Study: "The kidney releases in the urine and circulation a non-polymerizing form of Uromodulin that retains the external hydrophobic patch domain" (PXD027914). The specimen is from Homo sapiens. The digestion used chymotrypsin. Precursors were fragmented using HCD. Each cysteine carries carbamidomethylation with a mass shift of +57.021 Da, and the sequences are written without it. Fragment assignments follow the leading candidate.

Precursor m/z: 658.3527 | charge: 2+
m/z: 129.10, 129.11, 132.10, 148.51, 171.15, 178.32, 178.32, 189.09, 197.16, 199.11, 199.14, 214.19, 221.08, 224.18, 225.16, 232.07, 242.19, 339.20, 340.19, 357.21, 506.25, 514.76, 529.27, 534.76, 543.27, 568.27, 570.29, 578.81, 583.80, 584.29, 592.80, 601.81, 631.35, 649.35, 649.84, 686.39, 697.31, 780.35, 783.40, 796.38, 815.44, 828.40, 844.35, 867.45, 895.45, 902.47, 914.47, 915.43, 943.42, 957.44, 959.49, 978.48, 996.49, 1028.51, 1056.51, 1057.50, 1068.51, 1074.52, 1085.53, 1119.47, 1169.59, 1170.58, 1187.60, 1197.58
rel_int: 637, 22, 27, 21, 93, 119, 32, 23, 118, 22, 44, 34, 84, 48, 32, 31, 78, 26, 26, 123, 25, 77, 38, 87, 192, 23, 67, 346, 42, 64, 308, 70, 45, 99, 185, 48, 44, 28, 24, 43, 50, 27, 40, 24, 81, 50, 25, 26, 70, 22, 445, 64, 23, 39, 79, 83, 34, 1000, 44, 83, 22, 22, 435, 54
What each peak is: 132.10 y1, 214.19 a2, 224.18 b2-H2O, 225.16 b2-NH3, 242.19 b2, 339.20 b3-H2O, 340.19 b3-NH3, 357.21 b3, 506.25 b9-NH3^2+, 514.76 b9^2+, 534.76 b10-NH3^2+, 543.27 b10^2+, 583.80 b11-H2O^2+, 584.29 b11-NH3^2+, 592.80 b11^2+, 649.35 parent-H2O^2+, 649.84 parent-NH3^2+, 686.39 y6, 815.44 y7, 902.47 y8, 914.47 b8, 959.49 y9, 1028.51 b9, 1056.51 y10-H2O, 1057.50 y10-NH3, 1068.51 b10-NH3, 1074.52 y10, 1085.53 b10, 1169.59 y11-H2O, 1170.58 y11-NH3, 1187.60 y11
Ranking:
  KIDGSERQNGVL | 0.99
Modifications: none | Elemental formula: C54H94N18O20 | Monoisotopic mass: 1314.6892 Da | Explained intensity: 61% | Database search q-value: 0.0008 | Measured neutral mass: 1314.691 Da